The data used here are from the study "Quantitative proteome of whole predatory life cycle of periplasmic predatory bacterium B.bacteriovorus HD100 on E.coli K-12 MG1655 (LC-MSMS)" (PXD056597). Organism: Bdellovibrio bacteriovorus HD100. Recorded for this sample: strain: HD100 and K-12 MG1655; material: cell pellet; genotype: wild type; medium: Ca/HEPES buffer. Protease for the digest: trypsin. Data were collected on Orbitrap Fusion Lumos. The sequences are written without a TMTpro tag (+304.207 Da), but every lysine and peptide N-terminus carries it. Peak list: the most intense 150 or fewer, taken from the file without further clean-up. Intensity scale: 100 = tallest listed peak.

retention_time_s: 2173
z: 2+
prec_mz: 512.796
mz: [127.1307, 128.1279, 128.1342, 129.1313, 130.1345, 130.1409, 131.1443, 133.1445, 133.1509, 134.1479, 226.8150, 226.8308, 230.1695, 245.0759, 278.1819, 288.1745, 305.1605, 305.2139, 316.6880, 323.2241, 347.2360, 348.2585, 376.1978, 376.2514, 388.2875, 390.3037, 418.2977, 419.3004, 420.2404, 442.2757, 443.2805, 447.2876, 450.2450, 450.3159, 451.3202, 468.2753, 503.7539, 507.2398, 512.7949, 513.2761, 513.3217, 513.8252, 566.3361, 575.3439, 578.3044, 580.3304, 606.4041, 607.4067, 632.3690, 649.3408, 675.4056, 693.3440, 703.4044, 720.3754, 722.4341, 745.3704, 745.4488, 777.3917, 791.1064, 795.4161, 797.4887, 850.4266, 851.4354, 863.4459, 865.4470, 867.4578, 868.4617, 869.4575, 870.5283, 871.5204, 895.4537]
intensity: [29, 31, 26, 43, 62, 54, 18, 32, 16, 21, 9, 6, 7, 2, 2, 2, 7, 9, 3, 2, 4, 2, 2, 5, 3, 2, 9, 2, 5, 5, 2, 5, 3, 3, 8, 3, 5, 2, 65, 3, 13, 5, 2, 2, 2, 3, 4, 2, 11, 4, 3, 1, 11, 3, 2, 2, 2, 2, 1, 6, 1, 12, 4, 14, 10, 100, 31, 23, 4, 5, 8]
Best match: AAQGAFR
Reliability: almost certain
Monoisotopic mass: 1023.5786 Da | Explained intensity: 57% | Backbone bonds with an ion: 5 of 6 | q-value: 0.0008 | Protein: Peptidase C45 hydrolase domain-containing protein (Bd1988, Q6MLL9) | Position in protein: 607-613 | Precursor neutral mass: 1023.577 Da
Explained peaks: y4 (450.2450) | y5 (578.3044) | y6 (649.3408) | b1 (376.2514) | b2 (447.2876) | b3 (575.3439) | b4 (632.3690) | b5 (703.4044) | y2-NH3 (305.1605) | y3-NH3 (376.1978) | a1 (348.2585) | a5 (675.4056) | p++ (512.7949) | cleaved tag (305.2139) | tag reporter (127.1307) | tag reporter (128.1279) | tag reporter (128.1342) | tag reporter (129.1313) | tag reporter (130.1345) | tag reporter (130.1409) | tag reporter (131.1443) | tag reporter (133.1445) | tag reporter (133.1509) | tag reporter (134.1479)